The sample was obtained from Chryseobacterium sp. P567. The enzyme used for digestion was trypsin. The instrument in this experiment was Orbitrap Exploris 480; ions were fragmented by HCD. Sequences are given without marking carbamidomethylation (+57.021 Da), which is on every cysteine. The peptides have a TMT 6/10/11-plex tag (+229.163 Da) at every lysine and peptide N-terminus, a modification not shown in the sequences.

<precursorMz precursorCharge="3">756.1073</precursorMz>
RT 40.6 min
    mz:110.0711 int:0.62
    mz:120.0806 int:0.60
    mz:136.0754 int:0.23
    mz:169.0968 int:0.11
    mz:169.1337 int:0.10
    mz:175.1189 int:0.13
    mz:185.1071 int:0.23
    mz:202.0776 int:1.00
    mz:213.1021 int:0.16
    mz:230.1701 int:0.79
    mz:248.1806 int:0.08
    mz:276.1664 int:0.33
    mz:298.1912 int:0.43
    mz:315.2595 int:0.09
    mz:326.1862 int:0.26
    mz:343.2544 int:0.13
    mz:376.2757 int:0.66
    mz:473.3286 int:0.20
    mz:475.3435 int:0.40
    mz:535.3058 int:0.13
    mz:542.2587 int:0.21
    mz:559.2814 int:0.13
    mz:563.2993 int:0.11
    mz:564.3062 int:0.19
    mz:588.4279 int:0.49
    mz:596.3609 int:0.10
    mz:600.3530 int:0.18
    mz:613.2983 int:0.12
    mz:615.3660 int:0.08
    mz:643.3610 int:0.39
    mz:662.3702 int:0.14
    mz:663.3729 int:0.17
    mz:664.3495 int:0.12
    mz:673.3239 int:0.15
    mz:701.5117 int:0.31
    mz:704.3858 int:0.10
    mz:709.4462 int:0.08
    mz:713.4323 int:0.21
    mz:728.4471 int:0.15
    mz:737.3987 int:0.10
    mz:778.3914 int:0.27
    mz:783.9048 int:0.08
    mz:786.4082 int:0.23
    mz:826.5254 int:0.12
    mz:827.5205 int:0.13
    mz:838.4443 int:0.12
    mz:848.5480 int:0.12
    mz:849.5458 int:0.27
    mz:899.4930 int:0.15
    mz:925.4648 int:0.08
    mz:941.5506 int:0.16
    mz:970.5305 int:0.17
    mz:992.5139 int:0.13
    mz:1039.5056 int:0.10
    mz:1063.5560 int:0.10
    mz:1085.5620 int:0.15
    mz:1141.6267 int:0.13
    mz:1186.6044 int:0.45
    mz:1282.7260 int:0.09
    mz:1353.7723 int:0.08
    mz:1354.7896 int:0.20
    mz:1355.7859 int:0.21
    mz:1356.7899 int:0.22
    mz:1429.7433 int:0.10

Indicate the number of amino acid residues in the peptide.
Residues: 16.

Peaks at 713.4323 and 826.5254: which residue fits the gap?
The distance between the peaks is 113.0931, which fits the residue mass of leucine or isoleucine (L/I), 113.0841.

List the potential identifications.
ELQLIN[Deamidated]AEEASHLIVK
Reliability: 0.98

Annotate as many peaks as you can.
110.07 = imm H | 230.17 = tag ion | 376.28 = y1 | 475.34 = y2 | 588.43 = y3 | 600.35 = b3 | 701.51 = y4 | 713.43 = b4 | 826.53 = b5 | 941.55 = b6 | 1141.63 = b8

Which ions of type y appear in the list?
y1, y2, y3 and y4.